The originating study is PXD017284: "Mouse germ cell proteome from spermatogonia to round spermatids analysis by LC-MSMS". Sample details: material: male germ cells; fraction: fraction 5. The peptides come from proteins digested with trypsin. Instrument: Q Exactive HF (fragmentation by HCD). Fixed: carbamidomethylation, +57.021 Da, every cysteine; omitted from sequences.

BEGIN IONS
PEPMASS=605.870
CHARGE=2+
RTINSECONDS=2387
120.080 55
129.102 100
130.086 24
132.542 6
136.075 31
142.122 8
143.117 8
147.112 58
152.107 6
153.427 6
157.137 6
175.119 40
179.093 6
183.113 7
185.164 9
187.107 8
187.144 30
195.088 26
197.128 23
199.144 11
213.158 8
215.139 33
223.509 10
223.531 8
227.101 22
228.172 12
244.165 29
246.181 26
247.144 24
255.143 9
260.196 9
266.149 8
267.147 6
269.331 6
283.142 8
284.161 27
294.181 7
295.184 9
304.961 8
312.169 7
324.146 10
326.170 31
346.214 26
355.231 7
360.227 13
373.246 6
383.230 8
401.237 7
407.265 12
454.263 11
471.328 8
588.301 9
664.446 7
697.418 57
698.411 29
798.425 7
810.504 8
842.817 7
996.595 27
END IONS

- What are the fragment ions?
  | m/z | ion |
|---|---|
| 147.112 | y1 +K |
| 244.165 | y2 +P |
| 471.328 | y4 +VK |
| 697.418 | y6 +PE |
| 810.504 | y7 +L |
| 996.595 | y9 +SV |
| 215.139 | b2 +LT |
| 401.237 | b4 +SV |
| 129.102 | y1-H2O |
| 130.086 | y1-NH3 |
| 355.231 | y3-NH3 |
| 197.128 | b2-H2O |
| 284.161 | b3-H2O |
| 383.230 | b4-H2O |
| 187.144 | a2 |
| 326.170 | int. PEV |
| 454.263 | int. PEVK |

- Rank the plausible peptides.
  LTSVLPEVKPK
Match confidence: 0.99